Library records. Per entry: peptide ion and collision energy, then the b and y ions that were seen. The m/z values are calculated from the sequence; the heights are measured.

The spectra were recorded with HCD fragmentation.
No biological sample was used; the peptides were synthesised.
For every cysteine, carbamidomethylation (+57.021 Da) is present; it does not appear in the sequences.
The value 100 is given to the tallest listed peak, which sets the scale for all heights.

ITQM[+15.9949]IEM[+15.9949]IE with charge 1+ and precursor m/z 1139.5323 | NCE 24
BEGIN PEAKS
490.233 / 30 b4
537.222 / 7 y4
603.317 / 39 b5
650.307 / 16 y5
732.360 / 32 b6
797.342 / 11 y6
879.395 / 63 b7
925.401 / 14 y7
992.479 / 100 b8
END PEAKS

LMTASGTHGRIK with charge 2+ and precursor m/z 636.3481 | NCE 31
BEGIN PEAKS
147.113 / 6 y1
245.132 / 39 b2
260.197 / 4 y2
346.180 / 19 b3
384.727 / 4 y7^2
416.298 / 3 y3
417.217 / 3 b4
428.243 / 19 y8^2
463.762 / 23 y9^2
473.319 / 21 y4
504.249 / 1 b5
506.753 / 12 b10^2
514.286 / 100 y10^2
563.295 / 8 b11^2
579.806 / 39 y11^2
610.378 / 23 y5
711.426 / 11 y6
768.448 / 36 y7
799.377 / 4 b8
855.480 / 55 y8
926.517 / 35 y9
1012.499 / 5 b10
1027.564 / 73 y10
1125.583 / 3 b11
1158.605 / 6 y11
END PEAKS

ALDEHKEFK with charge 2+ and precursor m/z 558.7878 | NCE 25
BEGIN PEAKS
147.113 / 62 y1
185.128 / 48 b2
294.181 / 57 y2
300.155 / 28 b3
409.214 / 22 y6^2
423.224 / 18 y3
429.198 / 12 b4
466.727 / 98 y7^2
523.269 / 40 y8^2
566.257 / 12 b5
688.378 / 25 y5
817.420 / 32 y6
823.394 / 47 b7
932.447 / 100 y7
970.463 / 60 b8
END PEAKS

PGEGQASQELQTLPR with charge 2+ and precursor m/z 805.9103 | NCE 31
BEGIN PEAKS
155.081 / 40 b2
175.119 / 60 y1
272.172 / 63 y2
284.124 / 54 b3
341.146 / 22 b4
385.256 / 17 y3
469.204 / 33 b5
486.303 / 22 y4
540.241 / 12 b6
614.362 / 25 y5
727.446 / 26 y6
856.489 / 32 y7
984.547 / 42 y8
997.458 / 9 b10
1071.579 / 86 y9
1142.616 / 100 y10
1270.675 / 20 y11
1327.696 / 47 y12
1456.739 / 16 y13
1513.760 / 19 y14
END PEAKS

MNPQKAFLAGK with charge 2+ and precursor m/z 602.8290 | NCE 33
BEGIN PEAKS
147.113 / 9 y1
204.134 / 16 y2
246.091 / 23 b2
275.171 / 13 y3
388.255 / 6 y4
431.761 / 2 y8^2
480.287 / 100 y9^2
535.324 / 9 y5
537.309 / 12 y10^2
606.361 / 18 y6
670.334 / 2 b6
734.456 / 20 y7
817.403 / 1 b7
862.515 / 6 y8
930.487 / 1 b8
959.567 / 43 y9
1073.610 / 2 y10
END PEAKS

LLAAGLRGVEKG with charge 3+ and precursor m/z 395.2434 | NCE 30
BEGIN PEAKS
204.134 / 24 y2
227.175 / 23 b2
298.213 / 2 b3
333.177 / 2 y3
379.730 / 2 y7^2
408.240 / 10 y8^2
443.759 / 29 y9^2
479.277 / 100 y10^2
489.267 / 2 y5
535.819 / 27 y11^2
645.368 / 3 y6
758.452 / 3 y7
815.473 / 20 y8
886.510 / 19 y9
957.548 / 7 y10
END PEAKS

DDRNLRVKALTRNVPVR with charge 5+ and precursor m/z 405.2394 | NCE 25
BEGIN PEAKS
175.119 / 21 y1
186.124 / 26 y3^2
274.187 / 32 y2
318.866 / 3 y8^3
333.189 / 3 b8^3
342.545 / 3 y9^3
356.868 / 18 b9^3
370.730 / 6 y6^2
371.240 / 100 y3
385.699 / 11 b6^2
387.162 / 2 b3
394.563 / 12 b10^3
421.254 / 99 y7^2
435.233 / 4 b7^2
470.309 / 7 y4
477.796 / 51 y8^2
480.279 / 10 b12^3
499.281 / 55 b8^2
501.205 / 3 b4
507.995 / 3 y13^3
513.314 / 34 y9^2
518.294 / 85 b13^3
534.799 / 11 b9^2
551.317 / 46 b14^3
584.352 / 3 y5
END PEAKS

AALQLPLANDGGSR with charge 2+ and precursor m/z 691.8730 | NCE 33
BEGIN PEAKS
143.081 / 3 b2
175.119 / 2 y1
256.166 / 13 b3
376.194 / 14 y4
384.224 / 16 b4
443.723 / 7 y9^2
491.221 / 1 y5
497.308 / 5 b5
500.265 / 2 y10^2
605.264 / 3 y6
676.301 / 6 y7
789.385 / 3 y8
886.438 / 100 y9
999.522 / 17 y10
1127.580 / 4 y11
END PEAKS

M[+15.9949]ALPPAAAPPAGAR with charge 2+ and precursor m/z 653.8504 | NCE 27
BEGIN PEAKS
219.080 / 16 b2
332.164 / 31 b3
439.746 / 4 y10^2
488.272 / 100 y11^2
544.814 / 2 y12^2
568.320 / 6 y6
639.357 / 2 y7
710.394 / 3 y8
739.381 / 2 b8
781.432 / 1 y9
878.484 / 8 y10
975.537 / 58 y11
END PEAKS

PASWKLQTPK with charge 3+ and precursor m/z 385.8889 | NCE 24
BEGIN PEAKS
147.113 / 10 y1
169.097 / 22 b2
244.166 / 29 y2
256.129 / 12 b3
285.655 / 5 b5^2
293.682 / 7 y5^2
342.197 / 6 b6^2
345.213 / 15 y3
357.729 / 8 y6^2
406.227 / 2 b7^2
442.208 / 6 b4
450.769 / 19 y7^2
456.751 / 7 b8^2
473.272 / 19 y4
494.285 / 75 y8^2
505.277 / 4 b9^2
529.803 / 100 y9^2
570.303 / 6 b5
586.356 / 44 y5
714.451 / 23 y6
811.446 / 2 b7
900.530 / 3 y7
912.494 / 3 b8
END PEAKS

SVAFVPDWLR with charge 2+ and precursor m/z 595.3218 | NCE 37
BEGIN PEAKS
175.119 / 21 y1
187.108 / 69 b2
258.145 / 53 b3
288.203 / 3 y2
343.685 / 9 y5^2
405.213 / 8 b4
474.282 / 62 y3
589.309 / 6 y4
686.362 / 100 y5
785.430 / 25 y6
932.499 / 22 y7
1003.536 / 39 y8
END PEAKS

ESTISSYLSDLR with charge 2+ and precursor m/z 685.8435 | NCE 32
BEGIN PEAKS
175.119 / 5 y1
217.082 / 4 b2
288.203 / 35 y2
318.130 / 9 b3
403.230 / 4 y3
431.214 / 1 b4
490.262 / 11 y4
603.346 / 16 y5
766.409 / 18 y6
853.441 / 33 y7
940.473 / 100 y8
1053.557 / 17 y9
1154.605 / 8 y10
1241.637 / 1 y11
END PEAKS

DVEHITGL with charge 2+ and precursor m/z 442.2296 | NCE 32
BEGIN PEAKS
132.102 / 90 y1
189.123 / 59 y2
215.103 / 12 b2
290.171 / 11 y3
403.255 / 6 y4
481.204 / 100 b4
594.288 / 30 b5
669.357 / 16 y6
695.336 / 17 b6
752.357 / 20 b7
END PEAKS